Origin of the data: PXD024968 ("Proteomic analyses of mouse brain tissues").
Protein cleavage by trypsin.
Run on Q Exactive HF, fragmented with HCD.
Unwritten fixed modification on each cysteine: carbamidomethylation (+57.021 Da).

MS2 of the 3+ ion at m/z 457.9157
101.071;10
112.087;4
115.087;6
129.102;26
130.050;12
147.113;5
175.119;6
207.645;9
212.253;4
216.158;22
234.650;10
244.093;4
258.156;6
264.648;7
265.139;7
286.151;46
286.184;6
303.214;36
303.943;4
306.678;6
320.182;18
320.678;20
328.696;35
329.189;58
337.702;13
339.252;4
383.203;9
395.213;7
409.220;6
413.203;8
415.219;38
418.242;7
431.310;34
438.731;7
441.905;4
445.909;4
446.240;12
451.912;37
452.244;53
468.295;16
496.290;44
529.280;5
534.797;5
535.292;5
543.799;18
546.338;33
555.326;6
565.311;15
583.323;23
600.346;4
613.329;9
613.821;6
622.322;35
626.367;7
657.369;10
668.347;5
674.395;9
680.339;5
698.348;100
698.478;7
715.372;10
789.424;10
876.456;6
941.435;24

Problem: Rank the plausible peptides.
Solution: [Acetyl]-SRPLSDQDKRK
ID confidence: almost certain, 99%

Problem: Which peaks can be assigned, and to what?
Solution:
147.113 y1+
303.214 y2+
431.310 y3+
216.158 y3++
546.338 y4+
674.395 y5+
337.702 y5++
789.424 y6+
395.213 y6++
876.456 y7+
438.731 y7++
543.799 y9++
130.050 b1+
286.151 b2+
383.203 b3+
496.290 b4+
583.323 b5+
698.348 b6+
941.435 b8+
129.102 y1-H2O+
286.184 y2-NH3+
207.645 y3-NH3++
657.369 y5-NH3+
328.696 y5-H2O++
329.189 y5-NH3++
534.797 y9-H2O++
535.292 y9-NH3++
565.311 b5-H2O+
680.339 b6-H2O+
258.156 a2+
468.295 a4+
555.326 a5+
451.912 parent-H2O+++
452.244 parent-NH3+++
244.093 internal-DQ
413.203 internal-PLSD
101.071 immonium Q
112.087 immonium R-NH3

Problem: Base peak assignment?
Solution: For m/z 698.348, the assignment is b6+: the first 6 residues (SRPLSD), charge 1+.

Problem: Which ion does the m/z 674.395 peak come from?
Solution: m/z 674.395 = y5+; the last 5 residues (QDKRK), charge 1+.